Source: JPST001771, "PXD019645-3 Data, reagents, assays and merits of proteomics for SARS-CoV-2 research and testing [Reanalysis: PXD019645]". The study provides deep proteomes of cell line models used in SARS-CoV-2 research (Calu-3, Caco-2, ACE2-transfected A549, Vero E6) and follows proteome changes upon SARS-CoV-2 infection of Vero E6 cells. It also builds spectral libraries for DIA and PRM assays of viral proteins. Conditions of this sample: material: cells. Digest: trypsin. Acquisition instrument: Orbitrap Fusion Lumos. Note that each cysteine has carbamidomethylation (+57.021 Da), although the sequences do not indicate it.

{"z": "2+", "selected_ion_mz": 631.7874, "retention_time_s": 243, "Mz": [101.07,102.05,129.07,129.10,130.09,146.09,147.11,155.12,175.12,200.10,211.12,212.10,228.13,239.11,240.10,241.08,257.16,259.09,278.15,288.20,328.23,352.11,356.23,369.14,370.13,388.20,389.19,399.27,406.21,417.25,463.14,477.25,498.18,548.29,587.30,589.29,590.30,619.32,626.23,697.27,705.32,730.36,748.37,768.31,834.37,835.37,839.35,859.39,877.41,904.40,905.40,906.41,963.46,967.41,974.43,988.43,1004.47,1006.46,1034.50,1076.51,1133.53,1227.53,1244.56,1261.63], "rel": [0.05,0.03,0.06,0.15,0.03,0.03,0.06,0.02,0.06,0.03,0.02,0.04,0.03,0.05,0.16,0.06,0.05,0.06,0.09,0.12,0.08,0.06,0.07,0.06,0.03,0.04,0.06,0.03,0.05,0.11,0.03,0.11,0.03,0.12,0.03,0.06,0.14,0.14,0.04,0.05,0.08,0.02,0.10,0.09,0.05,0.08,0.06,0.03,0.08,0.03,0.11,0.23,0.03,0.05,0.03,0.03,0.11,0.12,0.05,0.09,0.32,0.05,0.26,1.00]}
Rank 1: QQEEEAAAQMK
Probability correct: 0.99
Competing matches: none
Modifications: none | Calculated mass: 1261.5609 Da | Precursor error: -0.5 ppm | Matched intensity: 33% | Neutral mass: 1261.560 Da
Explained peaks:
147.11  y1
278.15  y2
406.21  y3
477.25  y4
548.29  y5
619.32  y6
748.37  y7
877.41  y8
1006.46  y9
129.10  y1-H2O
130.09  y1-NH3
388.20  y3-H2O
389.19  y3-NH3
730.36  y7-H2O
859.39  y8-H2O
988.43  y9-H2O
239.11  b2-H2O
240.10  b2-NH3
369.14  b3-NH3
498.18  b4-NH3
697.27  b6-H2O
768.31  b7-H2O
839.35  b8-H2O
967.41  b9-H2O
101.07  a1
102.05  imm. E